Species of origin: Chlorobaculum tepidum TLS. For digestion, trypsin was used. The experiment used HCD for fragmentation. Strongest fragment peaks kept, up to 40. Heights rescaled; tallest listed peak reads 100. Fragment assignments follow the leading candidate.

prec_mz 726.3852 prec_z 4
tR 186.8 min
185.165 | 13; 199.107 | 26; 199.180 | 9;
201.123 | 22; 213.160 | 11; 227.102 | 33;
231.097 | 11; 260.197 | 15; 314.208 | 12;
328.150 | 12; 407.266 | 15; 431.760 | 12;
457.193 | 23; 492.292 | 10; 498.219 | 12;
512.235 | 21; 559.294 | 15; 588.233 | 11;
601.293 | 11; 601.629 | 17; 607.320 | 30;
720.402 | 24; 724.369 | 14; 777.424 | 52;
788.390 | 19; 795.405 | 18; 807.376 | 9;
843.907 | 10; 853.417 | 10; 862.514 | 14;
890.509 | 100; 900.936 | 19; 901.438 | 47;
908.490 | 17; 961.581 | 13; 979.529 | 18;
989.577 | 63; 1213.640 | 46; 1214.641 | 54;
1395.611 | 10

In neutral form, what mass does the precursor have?
Neutral mass = 4 × (m/z − 1.00728) = 2901.512 Da.

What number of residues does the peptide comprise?
27 residues long.

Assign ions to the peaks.
260.197 is y_2; 407.266 is y_3; 724.369 is y_6; 795.405 is y_7; 908.490 is y_8; 979.529 is y_9; 1213.640 is y_11; 900.936 is y_16^2; 492.292 is b_5; 607.320 is b_6; 720.402 is b_7; 777.424 is b_8; 890.509 is b_9; 989.577 is b_10; 862.514 is a_9; 961.581 is a_10; 185.165 is int(LV-CO); 199.107 is int(PE-CO); 213.160 is int(LV); 227.102 is int(PE); 231.097 is int(ET); 328.150 is int(PET); 457.193 is int(PETE); 588.233 is int(PETEM); 1214.641 is y_11 isotope

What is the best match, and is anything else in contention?
AGLLHDIGLVLPETEMPHALAGMEFLK (almost certain)

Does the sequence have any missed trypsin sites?
Zero missed sites.

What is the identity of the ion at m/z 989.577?
m/z 989.577, ion b_10, the first 10 residues (AGLLHDIGLV), charge 1+.

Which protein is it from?
Ribonuclease Y (rny, Q8KEF5), residues 368 to 394.

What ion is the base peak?
The peak at m/z 890.509 belongs to b_9, i.e. the first 9 residues (AGLLHDIGL), charge 1+.